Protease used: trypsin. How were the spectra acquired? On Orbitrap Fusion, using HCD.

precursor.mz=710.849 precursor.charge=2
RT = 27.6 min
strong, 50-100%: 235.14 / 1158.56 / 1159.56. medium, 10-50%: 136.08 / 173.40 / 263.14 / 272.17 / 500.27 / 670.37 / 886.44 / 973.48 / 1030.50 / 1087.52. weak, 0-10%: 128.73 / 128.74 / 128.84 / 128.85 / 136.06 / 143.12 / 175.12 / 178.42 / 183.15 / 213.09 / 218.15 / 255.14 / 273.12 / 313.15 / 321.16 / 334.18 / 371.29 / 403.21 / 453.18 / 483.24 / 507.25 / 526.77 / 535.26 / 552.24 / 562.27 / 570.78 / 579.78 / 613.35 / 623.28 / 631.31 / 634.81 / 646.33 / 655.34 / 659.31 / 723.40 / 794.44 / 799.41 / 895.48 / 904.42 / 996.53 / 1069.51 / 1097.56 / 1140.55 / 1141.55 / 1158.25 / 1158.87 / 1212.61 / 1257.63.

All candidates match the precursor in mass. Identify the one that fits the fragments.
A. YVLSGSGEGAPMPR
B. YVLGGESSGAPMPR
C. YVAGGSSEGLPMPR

C (YVAGGSSEGLPMPR).

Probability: 99%
Peak annotations: 1159.56 (y12 13C); 1158.56 (y12); 235.14 (a2); 500.27 (y4); 1087.52 (y11); 136.08 (imm(Y)); 263.14 (b2); 670.37 (y6); 886.44 (y8); 1030.50 (y10); 973.48 (y9); 272.17 (y2); 799.41 (y7); 334.18 (b3); 1141.55 (y12-H2O 13C); 1140.55 (y12-H2O); 613.35 (y5); 255.14 (y2-NH3); 273.12 (int AGGS); 1069.51 (y11-H2O); 1257.63 (y13); 579.78 (y12++); 483.24 (y4-NH3); 570.78 (y12-H2O++); 535.26 (y11-H2O++); 175.12 (y1)